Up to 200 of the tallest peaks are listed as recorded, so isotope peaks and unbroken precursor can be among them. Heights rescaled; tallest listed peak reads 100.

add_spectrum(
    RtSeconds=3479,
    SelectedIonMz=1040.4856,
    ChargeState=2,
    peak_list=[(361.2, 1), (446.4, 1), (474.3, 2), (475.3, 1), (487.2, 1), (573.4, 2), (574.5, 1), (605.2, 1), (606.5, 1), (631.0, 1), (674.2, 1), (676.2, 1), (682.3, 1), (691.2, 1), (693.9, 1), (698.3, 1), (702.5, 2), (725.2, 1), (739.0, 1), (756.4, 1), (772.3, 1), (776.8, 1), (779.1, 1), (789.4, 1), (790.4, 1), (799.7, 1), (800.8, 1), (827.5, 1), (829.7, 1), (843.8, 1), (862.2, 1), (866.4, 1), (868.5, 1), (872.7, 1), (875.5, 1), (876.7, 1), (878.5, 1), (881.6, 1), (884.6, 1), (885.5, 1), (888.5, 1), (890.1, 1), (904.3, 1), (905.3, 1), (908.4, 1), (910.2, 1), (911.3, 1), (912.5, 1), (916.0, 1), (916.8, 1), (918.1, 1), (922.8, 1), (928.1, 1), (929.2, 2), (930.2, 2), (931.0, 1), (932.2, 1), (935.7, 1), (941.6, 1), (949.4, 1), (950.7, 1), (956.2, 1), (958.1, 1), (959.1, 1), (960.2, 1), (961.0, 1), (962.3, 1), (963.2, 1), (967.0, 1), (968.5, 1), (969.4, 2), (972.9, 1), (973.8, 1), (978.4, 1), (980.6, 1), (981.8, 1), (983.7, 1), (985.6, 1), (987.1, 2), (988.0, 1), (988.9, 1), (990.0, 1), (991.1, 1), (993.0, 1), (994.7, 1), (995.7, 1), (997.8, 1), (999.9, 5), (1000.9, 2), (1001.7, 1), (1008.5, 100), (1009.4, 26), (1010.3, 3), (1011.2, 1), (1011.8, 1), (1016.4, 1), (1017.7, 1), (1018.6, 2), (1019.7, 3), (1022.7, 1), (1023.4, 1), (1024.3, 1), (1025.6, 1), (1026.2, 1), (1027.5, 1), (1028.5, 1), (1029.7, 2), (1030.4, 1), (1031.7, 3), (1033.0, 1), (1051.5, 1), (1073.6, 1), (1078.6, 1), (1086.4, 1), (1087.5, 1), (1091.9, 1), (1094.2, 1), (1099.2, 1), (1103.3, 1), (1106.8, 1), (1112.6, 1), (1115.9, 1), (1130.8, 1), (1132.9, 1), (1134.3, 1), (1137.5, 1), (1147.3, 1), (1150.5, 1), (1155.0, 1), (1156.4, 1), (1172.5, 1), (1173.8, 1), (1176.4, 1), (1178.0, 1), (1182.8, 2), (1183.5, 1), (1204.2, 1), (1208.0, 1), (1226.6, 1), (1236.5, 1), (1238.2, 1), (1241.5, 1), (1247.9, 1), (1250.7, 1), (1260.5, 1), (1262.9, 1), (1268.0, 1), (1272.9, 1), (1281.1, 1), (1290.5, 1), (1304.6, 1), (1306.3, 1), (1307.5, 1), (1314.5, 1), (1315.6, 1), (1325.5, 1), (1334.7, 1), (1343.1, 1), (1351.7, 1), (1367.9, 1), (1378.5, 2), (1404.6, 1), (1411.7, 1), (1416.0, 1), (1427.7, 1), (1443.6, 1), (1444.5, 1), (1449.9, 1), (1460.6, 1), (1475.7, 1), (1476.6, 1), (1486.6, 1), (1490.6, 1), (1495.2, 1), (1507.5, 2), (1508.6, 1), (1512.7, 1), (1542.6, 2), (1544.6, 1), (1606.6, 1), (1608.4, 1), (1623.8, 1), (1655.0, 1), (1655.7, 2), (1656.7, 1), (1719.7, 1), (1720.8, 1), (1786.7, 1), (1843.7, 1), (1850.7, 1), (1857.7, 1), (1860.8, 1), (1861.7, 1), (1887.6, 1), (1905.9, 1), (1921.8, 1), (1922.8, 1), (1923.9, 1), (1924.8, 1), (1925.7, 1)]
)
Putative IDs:
1. [TMT6plex]-MIVEC[Nethylmaleimide]VM[Oxidation]NNATC[Nethylmaleimide]TR (0.90)
Error: +5.1 ppm
Intensity explained: 4%
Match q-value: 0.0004
Organism: Mus musculus
Neutral mass: 2078.957 Da
Explained peaks:
* 573.4 = b3
* 574.5 = b3 M+1
* 702.5 = b4
* 1029.7 = b6
* 1031.7 = precursor-H2O²⁺

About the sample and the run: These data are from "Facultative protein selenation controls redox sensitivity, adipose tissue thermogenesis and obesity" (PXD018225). Source organism: Mus musculus. Digested with trypsin. For these measurements the instrument was LTQ Orbitrap Velos and fragmentation was done by CID. Fragment m/z values are accurate only to about 0.5.